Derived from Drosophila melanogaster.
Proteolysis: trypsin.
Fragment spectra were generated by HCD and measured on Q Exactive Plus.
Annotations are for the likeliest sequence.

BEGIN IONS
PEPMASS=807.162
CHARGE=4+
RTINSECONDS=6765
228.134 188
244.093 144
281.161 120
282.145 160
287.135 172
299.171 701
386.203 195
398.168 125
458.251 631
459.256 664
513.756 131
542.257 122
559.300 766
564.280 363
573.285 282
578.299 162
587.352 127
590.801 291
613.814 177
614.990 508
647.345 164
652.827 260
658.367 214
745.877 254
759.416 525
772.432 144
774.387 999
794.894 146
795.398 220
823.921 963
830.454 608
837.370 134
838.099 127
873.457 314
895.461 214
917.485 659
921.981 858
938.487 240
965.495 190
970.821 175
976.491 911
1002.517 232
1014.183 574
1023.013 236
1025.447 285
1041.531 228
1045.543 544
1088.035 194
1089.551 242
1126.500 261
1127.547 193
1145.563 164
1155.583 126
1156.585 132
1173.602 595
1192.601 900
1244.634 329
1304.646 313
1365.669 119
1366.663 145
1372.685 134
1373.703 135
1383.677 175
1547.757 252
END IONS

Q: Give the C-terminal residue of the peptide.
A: Lysine, written K.

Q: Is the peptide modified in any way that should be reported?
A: No, none to report.

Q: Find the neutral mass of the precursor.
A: Take the m/z, subtract 1.00728, multiply what remains by 4, and you get 3224.619 Da.

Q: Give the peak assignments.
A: y15++ at 774.387; y16++ at 823.921; y28+++ at 976.491; y23++ at 1192.601; y18++ at 921.981; b3 at 299.171; y4 at 459.256; y29+++ at 1014.183; y18+++ at 614.990; y17++ at 873.457; y12 at 1304.646; y12++ at 652.827; y14++ at 745.877; y15 at 1547.757; y10 at 1089.551; y20++ at 1023.013; y9 at 1002.517; y23+++ at 795.398; y26+++ at 895.461; y19++ at 965.495; int(LN) at 228.134; b13 at 1383.677; b3-NH3 at 282.145; b13-H2O isotope at 1366.663; int(NE) at 244.093; y7 at 772.432; y5 at 587.352; y24+++ at 838.099; b5 at 542.257; b3-H2O at 281.161; b13-H2O at 1365.669

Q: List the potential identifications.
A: NALNETAKPIEDSPVVGSVSQSTEANKPSQK (99%)

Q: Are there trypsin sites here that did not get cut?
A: None present.

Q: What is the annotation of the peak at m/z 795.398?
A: m/z 795.398 is y23+++: the last 23 residues (PIEDSPVVGSVSQSTEANKPSQK), charge 3+.